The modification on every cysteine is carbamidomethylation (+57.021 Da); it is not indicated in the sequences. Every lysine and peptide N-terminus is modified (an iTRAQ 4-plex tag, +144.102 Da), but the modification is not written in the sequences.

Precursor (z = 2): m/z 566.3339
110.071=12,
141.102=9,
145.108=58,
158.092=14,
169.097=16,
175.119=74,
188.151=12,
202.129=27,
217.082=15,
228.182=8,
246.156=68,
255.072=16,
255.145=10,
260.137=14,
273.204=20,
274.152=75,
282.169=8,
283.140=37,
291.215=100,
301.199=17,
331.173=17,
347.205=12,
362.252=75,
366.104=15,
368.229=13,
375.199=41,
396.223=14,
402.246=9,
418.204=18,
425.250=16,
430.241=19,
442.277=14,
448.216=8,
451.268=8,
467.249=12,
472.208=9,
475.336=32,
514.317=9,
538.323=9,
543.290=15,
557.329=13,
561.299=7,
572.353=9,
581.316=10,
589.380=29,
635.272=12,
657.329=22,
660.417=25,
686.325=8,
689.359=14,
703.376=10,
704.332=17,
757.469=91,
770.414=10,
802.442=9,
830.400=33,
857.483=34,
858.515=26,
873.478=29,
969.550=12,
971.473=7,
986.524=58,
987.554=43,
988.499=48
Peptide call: ETPANLAK - high, 99%
Modified residues: only the fixed ones
Precursor error: -0.6 ppm
Matched intensity: 51%
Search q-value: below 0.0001
Species: Mus musculus
Residues the ladder does not order: none
Identified fragments:
110.071=12 = ?,
141.102=9 = int PA-CO,
145.108=58 = tag ion,
158.092=14 = ?,
169.097=16 = int PA,
175.119=74 = ?,
188.151=12 = ?,
202.129=27 = ?,
217.082=15 = ?,
228.182=8 = ?,
246.156=68 = a1,
255.072=16 = ?,
255.145=10 = ?,
260.137=14 = ?,
273.204=20 = y1-H2O,
274.152=75 = b1,
282.169=8 = ?,
283.140=37 = int PAN,
291.215=100 = y1,
301.199=17 = ?,
331.173=17 = ?,
347.205=12 = a2,
362.252=75 = y2,
366.104=15 = ?,
368.229=13 = ?,
375.199=41 = b2,
396.223=14 = int PANL,
402.246=9 = ?,
418.204=18 = ?,
425.250=16 = ?,
430.241=19 = ?,
442.277=14 = ?,
448.216=8 = ?,
451.268=8 = ?,
467.249=12 = ?,
472.208=9 = ?,
475.336=32 = y3,
514.317=9 = ?,
538.323=9 = ?,
543.290=15 = b4,
557.329=13 = p-H2O 2+,
561.299=7 = ?,
572.353=9 = y4-NH3,
581.316=10 = ?,
589.380=29 = y4,
635.272=12 = ?,
657.329=22 = b5,
660.417=25 = y5,
686.325=8 = ?,
689.359=14 = ?,
703.376=10 = ?,
704.332=17 = ?,
757.469=91 = y6,
770.414=10 = b6,
802.442=9 = ?,
830.400=33 = ?,
857.483=34 = ?,
858.515=26 = y7,
873.478=29 = ?,
969.550=12 = ?,
971.473=7 = ?,
986.524=58 = ?,
987.554=43 = ?,
988.499=48 = ?

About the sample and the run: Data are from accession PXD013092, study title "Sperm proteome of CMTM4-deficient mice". The sample analysed here came from Mus musculus. The sample: material: sperm; itraq mix: Cmtm4 knockout and wild type. Digested with trypsin. Instrument: Q Exactive.